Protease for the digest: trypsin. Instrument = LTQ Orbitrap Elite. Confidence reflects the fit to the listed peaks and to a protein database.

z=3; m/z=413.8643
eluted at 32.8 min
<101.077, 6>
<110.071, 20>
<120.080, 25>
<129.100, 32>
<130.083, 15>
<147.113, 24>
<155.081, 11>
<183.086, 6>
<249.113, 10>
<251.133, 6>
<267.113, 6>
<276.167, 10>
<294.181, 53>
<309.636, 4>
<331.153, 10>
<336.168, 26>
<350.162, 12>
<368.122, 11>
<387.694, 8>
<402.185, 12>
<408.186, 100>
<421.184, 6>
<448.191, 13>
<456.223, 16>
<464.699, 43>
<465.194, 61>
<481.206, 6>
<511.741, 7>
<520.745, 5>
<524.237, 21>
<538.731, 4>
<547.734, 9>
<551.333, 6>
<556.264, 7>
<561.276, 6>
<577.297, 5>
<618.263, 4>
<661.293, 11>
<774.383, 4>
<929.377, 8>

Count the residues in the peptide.
The peptide is 10 residues long.

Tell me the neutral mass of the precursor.
1238.571 Da, obtained as 3 × (m/z − 1.00728).

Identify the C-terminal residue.
Lysine, i.e. K.

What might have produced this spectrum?
QAEHLHDDFK (prob. 0.99)

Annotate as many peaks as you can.
y1 +K = 147.113, y2 +F = 294.181, y4 +DD = 524.237, y5 +H = 661.293, y5++ = 331.153, y6 +L = 774.383, y6++ = 387.694, y7++ +H = 456.223, y8++ +E = 520.745, y9++ +A = 556.264, y8-H2O++ = 511.741, b4-H2O = 448.191, b5-H2O = 561.276, b6-NH3++ = 350.162, b8-NH3 = 929.377, b8-H2O++ = 464.699, b8-NH3++ = 465.194, b9-NH3++ = 538.731, parent-NH3+++ = 408.186, int HDD = 368.122, int LHDD = 481.206, imm(H) = 110.071, imm(F) = 120.080

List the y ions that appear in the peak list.
y1, y2, y4, y5, y6, y7, y8 and y9.

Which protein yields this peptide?
Uncharacterized protein (HPBE_LOCUS10477, A0A183FRK5), residues 221 to 230.

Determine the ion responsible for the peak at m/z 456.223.
m/z 456.223 is assigned as y7++, that is, the last 7 residues (HLHDDFK), charge 2+.